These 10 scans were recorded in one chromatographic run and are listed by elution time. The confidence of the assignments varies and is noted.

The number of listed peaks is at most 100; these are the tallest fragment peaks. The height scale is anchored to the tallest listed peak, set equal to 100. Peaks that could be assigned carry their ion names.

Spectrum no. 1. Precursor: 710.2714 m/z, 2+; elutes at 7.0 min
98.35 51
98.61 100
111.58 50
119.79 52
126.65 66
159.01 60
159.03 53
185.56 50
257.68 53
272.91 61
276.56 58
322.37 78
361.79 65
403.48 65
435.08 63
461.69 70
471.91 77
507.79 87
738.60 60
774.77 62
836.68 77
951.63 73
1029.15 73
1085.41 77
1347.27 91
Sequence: no reliable match
Neutral mass: 1418.528 Da

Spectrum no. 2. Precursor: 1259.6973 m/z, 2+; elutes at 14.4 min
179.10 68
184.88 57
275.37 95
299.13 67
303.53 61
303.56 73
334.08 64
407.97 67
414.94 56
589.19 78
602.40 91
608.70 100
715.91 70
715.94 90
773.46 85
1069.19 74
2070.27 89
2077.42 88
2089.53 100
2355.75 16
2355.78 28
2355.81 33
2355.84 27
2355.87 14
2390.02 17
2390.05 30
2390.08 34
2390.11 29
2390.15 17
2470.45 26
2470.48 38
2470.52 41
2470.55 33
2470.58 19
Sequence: no peptide assigned
Neutral mass: 2517.380 Da

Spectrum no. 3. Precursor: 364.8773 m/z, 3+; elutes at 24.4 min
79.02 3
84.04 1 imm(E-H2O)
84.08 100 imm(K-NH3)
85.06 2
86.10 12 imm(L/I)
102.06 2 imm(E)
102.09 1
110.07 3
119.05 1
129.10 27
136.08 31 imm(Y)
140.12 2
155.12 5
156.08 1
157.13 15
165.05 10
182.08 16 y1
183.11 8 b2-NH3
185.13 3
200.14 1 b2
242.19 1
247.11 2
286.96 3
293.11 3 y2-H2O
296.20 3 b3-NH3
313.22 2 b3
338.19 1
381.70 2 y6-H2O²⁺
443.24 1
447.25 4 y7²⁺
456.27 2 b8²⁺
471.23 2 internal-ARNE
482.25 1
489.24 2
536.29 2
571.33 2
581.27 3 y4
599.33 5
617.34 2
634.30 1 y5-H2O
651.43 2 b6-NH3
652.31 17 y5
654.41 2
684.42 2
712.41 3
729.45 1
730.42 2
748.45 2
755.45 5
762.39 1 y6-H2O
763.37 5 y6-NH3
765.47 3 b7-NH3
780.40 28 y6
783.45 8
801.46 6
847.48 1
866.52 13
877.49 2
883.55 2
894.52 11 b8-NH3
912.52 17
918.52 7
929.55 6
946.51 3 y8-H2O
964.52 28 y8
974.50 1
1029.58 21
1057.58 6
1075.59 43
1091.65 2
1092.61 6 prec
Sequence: KAIKARNEY
Reliability: 99%
Elemental formula: C48H81N15O14
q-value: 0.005
Neutral mass: 1091.610 Da

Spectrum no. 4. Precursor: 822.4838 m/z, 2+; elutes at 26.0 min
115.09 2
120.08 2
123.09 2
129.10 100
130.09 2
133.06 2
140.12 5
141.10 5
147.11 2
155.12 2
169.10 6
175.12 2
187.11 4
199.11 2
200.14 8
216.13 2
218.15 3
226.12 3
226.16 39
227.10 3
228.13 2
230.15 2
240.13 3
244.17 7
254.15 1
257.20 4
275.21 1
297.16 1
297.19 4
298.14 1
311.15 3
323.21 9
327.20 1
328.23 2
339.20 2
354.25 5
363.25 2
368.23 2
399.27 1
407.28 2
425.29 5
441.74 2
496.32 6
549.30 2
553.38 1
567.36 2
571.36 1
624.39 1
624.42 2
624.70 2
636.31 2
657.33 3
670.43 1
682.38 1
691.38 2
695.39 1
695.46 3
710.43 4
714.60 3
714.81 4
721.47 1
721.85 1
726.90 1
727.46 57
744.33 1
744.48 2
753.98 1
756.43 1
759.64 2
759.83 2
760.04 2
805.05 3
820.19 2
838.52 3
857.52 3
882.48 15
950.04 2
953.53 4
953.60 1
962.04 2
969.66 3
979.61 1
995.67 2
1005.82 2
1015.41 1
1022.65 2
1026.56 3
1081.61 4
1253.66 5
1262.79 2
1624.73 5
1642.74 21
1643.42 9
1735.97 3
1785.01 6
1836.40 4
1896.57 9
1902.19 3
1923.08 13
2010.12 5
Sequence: unknown
Neutral mass: 1642.953 Da

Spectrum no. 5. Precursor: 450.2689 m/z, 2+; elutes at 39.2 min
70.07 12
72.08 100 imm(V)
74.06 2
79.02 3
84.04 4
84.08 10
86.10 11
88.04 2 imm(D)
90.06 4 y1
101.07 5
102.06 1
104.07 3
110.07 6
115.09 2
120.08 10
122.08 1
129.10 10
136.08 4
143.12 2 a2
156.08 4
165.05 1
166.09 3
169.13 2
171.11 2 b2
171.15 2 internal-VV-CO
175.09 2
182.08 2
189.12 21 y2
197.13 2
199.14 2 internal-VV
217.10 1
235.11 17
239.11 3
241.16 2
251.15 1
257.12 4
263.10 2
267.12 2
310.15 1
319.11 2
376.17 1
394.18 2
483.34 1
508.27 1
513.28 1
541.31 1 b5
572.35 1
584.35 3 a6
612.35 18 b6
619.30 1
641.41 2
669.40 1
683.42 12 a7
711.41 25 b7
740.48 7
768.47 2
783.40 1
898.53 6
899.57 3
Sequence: VARDVAVVA
Reliability: 65%
Could also be: LGDRVAVVA, 15%
The evidence is split between these peptides.
Neutral mass: 898.523 Da

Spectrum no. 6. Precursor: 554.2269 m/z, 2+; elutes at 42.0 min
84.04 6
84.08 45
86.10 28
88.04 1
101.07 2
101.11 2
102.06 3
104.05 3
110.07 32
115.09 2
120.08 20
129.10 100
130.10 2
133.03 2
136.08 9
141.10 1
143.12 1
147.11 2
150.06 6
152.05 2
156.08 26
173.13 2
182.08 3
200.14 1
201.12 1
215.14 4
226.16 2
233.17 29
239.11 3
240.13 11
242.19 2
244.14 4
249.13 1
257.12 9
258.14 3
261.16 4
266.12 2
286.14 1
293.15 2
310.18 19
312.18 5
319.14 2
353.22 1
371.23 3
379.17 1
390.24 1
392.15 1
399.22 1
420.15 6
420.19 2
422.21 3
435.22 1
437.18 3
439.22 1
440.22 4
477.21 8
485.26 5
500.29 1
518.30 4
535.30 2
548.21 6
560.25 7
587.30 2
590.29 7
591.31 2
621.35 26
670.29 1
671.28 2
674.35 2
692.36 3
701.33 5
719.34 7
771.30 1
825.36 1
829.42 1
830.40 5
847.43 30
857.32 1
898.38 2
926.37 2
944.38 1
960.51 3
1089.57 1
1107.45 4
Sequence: no peptide assigned
Neutral mass: 1106.439 Da
Several fragments fit a peptide of similar m/z: FIKEIGYTH (2+, m/z 554.30): y1 156.08, y2 257.12, b2 261.16, y3 420.19, y4 477.21, b4 518.30, y5 590.29, y6 719.34, y7 847.43, y8 960.51

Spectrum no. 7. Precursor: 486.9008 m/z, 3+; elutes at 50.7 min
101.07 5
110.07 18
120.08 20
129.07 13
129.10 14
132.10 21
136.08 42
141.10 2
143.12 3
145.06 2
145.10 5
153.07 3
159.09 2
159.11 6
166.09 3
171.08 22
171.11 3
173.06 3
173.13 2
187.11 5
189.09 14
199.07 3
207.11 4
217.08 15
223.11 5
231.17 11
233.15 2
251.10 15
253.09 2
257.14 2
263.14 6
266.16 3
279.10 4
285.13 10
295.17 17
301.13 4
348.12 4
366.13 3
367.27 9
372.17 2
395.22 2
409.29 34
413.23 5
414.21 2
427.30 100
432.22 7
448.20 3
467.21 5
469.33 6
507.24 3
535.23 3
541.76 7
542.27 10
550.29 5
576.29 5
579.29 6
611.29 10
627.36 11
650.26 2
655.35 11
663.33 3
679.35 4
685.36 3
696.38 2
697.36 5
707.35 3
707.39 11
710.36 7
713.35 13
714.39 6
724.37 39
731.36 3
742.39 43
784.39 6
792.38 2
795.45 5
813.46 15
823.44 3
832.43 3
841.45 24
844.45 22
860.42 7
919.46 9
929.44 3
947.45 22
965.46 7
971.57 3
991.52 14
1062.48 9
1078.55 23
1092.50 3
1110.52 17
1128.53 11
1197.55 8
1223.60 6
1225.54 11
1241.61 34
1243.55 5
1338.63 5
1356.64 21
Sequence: unknown
Neutral mass: 1457.681 Da

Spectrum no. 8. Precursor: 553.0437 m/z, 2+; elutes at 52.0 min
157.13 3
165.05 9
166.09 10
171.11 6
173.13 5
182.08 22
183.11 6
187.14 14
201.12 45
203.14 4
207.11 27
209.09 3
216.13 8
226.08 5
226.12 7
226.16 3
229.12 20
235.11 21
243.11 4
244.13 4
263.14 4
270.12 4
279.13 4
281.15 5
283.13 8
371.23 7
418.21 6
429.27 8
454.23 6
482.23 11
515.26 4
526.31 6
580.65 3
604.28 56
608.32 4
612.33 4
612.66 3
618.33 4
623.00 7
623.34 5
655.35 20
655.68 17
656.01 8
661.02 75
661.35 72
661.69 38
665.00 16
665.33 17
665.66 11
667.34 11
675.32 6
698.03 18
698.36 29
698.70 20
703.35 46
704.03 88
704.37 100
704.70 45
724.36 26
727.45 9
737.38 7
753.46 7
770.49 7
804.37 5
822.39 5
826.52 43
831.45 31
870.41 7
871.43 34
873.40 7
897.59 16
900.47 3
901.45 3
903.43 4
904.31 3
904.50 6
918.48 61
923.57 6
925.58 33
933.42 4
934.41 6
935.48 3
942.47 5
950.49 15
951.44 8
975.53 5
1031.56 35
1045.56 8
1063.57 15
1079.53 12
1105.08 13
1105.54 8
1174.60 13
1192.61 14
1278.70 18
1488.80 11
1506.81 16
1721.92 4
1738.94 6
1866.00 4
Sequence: no peptide assigned
Neutral mass: 1104.073 Da

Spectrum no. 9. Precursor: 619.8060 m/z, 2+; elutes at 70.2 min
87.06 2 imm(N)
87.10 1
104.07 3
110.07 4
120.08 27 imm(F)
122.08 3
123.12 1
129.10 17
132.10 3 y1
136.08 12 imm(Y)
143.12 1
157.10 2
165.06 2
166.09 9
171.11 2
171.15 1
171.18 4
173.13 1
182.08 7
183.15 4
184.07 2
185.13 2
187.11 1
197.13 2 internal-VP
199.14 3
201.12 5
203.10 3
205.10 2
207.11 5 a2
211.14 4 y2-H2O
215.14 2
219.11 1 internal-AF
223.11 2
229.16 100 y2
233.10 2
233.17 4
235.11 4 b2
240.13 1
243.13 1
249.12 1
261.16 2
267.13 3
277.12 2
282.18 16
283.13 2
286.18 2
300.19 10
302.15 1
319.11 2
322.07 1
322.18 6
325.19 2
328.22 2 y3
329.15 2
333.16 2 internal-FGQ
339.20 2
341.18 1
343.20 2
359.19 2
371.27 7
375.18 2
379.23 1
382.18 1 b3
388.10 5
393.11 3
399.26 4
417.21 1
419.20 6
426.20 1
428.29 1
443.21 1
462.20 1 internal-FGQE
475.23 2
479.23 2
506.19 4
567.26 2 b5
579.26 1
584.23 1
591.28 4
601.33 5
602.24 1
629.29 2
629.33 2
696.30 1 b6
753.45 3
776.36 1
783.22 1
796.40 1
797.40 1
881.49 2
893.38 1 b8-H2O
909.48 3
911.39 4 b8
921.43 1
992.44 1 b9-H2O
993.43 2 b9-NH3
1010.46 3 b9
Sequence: YAFGQETNVPL
Reliability: 98%
Elemental formula: C57H83N13O18
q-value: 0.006
Neutral mass: 1237.597 Da

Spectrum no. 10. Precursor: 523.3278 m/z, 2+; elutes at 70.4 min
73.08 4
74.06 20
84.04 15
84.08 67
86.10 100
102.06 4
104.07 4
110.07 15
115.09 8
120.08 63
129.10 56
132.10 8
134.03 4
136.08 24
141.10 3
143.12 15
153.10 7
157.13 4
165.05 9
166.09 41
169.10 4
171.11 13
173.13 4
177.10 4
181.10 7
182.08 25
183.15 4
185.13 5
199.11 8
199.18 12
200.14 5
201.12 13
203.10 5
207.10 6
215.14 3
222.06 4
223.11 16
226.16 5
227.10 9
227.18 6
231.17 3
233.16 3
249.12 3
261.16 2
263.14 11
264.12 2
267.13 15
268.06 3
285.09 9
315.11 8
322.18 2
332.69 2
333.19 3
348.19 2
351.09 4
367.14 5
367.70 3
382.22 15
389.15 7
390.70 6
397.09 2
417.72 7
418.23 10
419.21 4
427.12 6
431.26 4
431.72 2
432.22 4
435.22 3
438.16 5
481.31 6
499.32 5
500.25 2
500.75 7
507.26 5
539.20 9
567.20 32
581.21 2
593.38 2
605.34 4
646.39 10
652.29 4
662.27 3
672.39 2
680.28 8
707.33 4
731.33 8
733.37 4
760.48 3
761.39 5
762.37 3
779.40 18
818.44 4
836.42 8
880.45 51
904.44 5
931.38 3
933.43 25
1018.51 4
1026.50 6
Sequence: none found
Neutral mass: 1044.641 Da

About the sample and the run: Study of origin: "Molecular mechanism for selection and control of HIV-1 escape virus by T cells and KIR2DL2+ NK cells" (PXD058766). The study's record names Homo sapiens and Human immunodeficiency virus 1. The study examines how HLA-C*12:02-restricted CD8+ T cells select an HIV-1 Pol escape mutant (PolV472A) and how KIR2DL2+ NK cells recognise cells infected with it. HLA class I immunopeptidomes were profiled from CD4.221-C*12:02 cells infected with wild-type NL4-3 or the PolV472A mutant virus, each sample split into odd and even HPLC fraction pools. Recorded for this sample: strain: CD4.221-C*12:02; material: B lymphoblastoid cells; treatment: HIV-1 NL4-3 PolV472A infection; genotype: virus Pol V472A mutant; time: 3 days post infection; extract: HLA class I peptides (W6/32 immunoprecipitation); fraction: even fraction pool. There was no protease digestion in this experiment. Analysis was carried out on Q Exactive HF.